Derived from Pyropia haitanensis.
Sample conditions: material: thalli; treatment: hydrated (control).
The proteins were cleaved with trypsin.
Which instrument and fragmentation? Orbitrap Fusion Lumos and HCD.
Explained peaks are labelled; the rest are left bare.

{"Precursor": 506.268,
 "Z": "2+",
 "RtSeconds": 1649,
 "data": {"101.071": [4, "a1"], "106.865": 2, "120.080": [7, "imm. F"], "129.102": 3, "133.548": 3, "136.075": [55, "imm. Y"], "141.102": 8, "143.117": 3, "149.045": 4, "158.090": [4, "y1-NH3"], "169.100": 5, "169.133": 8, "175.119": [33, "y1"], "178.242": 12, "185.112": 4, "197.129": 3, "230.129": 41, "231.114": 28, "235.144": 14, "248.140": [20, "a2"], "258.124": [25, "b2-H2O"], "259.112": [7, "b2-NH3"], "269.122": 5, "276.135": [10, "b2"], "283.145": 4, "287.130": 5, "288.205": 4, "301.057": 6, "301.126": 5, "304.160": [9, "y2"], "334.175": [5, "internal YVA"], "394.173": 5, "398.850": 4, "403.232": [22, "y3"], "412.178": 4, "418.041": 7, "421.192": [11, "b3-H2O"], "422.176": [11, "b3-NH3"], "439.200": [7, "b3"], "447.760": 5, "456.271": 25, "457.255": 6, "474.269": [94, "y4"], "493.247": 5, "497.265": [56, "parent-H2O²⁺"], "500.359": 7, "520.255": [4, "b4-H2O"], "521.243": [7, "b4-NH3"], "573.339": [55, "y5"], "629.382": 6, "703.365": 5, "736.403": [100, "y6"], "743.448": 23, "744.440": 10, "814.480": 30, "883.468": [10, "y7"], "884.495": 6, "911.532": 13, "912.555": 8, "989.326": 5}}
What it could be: {"QFYVAVER": "confident, 99%"}
Modifications: none
Elemental formula: C47H70N12O13
Cleavages seen: 7 of 7
Order taken from the database: none